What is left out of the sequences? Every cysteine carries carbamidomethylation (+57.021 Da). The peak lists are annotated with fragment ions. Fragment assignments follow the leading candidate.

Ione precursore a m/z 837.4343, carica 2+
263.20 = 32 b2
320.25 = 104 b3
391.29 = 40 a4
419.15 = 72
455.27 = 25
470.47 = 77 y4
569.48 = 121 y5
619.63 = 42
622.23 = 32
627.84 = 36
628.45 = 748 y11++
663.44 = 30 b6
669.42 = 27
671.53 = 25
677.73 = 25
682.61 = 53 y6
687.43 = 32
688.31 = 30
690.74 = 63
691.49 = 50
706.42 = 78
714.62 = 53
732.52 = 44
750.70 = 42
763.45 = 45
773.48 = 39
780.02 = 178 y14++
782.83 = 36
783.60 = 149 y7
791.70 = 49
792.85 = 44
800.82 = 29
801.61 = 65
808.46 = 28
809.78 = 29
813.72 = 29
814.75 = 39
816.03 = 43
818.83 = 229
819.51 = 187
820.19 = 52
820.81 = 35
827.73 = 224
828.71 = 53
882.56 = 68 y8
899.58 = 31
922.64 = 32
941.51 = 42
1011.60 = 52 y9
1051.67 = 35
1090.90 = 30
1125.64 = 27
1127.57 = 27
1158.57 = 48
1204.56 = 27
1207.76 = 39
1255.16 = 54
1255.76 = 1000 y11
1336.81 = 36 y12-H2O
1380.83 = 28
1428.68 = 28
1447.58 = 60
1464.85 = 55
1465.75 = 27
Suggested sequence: DFGVPFEVTIVSAHR (99%)
Modified residues: none
Theoretical neutral mass: 1672.8573 Da
Error: -1.9 ppm
Matched intensity: 52%
Bond coverage: 10 of 14
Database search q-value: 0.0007
From protein: Phosphoribosylaminoimidazole carboxylase (ADE2, P21264)
Protein positions: 427-441
Protein's organism: Saccharomyces cerevisiae
Residues whose order the peaks leave open: P5-F6, S12-R15

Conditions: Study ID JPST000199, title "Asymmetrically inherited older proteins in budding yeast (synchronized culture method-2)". The sample analysed here came from Saccharomyces cerevisiae. The sample: run type: fraction series; material: daughter cells; time: one synchronized cell cycle from virgin G1 cells; fraction: 9. The peptides come from proteins digested with trypsin. The mass spectrometer was LTQ Orbitrap. Fragment masses are of low resolution, good to about 0.5 m/z.